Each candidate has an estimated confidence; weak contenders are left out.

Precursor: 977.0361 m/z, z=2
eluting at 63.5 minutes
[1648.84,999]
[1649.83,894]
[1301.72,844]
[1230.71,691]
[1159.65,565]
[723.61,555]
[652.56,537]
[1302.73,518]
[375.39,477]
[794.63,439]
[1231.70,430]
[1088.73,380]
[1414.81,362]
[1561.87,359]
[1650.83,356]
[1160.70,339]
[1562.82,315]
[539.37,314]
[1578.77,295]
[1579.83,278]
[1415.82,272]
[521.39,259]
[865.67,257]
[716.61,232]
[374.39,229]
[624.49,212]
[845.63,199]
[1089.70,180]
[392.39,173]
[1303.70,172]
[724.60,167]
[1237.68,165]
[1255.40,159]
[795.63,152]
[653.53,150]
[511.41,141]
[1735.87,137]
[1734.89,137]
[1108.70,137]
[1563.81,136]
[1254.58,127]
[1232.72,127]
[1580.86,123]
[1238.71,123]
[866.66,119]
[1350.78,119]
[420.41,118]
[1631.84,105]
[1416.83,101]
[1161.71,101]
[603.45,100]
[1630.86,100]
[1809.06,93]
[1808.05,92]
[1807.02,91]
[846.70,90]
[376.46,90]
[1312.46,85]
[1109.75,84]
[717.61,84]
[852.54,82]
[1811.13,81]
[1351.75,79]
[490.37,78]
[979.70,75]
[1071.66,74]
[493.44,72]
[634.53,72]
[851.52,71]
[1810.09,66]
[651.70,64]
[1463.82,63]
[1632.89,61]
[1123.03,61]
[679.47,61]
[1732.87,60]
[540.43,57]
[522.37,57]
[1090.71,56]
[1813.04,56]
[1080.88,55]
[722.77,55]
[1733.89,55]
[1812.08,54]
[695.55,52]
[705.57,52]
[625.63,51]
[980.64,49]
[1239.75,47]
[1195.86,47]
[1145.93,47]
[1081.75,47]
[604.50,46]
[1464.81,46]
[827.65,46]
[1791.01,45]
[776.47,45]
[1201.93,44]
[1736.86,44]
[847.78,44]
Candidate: [iTRAQ8plex]-SFLAAANEEILDSLR
ID confidence: confident
PTMs: an iTRAQ 8-plex tag on the N-terminus; Calculated monoisotopic mass: 1952.0522 Da; Precursor mass error: +2.8 ppm; Bond coverage: 12 of 14; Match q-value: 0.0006; Protein: Bromodomain PHD finger transcription factor (Bptf, A0A8I5ZVH2); Location: 557-571; Order not shown by the fragments: S13-R15
Assignments:
* 1301.72 = y12
* 1230.71 = y11
* 1159.65 = y10
* 723.61 = b4
* 652.56 = b3
* 1302.73 = y12+i
* 375.39 = y3
* 794.63 = b5
* 1231.70 = y11+i
* 1088.73 = y9
* 1414.81 = y13
* 1561.87 = y14
* 1160.70 = y10+i
* 1562.82 = y14+i
* 539.37 = b2
* 1578.77 = b12
* 1579.83 = b12+i
* 1415.82 = y13+i
* 521.39 = b2-H2O
* 865.67 = b6
* 716.61 = y6
* 624.49 = a3
* 845.63 = y7
* 1089.70 = y9+i
* 392.39 = b1
* 724.60 = b4+i
* 1237.68 = b9
* 795.63 = b5+i
* 653.53 = b3+i
* 511.41 = a2
* 1108.70 = b8
* 1238.71 = b9+i
* 866.66 = b6+i
* 1350.78 = b10
* 603.45 = y5
* 846.70 = y7+i
* 376.46 = y3+i
* 1109.75 = b8+i
* 717.61 = y6+i
* 1351.75 = b10+i
* 490.37 = y4
* 979.70 = b7
* 1071.66 = y9-NH3
* 634.53 = b3-H2O
* 651.70 = y12(2+)
* 1463.82 = b11
* 540.43 = b2+i
* 522.37 = b2-H2O+i
* 695.55 = a4
* 705.57 = b4-H2O
* 980.64 = b7+i
* 604.50 = y5+i
* 1464.81 = b11+i
* 827.65 = y7-H2O
* 776.47 = b5-H2O

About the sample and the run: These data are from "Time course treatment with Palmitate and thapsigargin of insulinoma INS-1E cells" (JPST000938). Derived from Rattus rattus. Experimental condition: material: INS-1E insulinoma cells; strain: INS-1E. Peptides were produced with trypsin as the protease. How were the spectra acquired? On LTQ Orbitrap Velos, using CID. Low-resolution MS/MS; allow 0.5 m/z on fragment masses.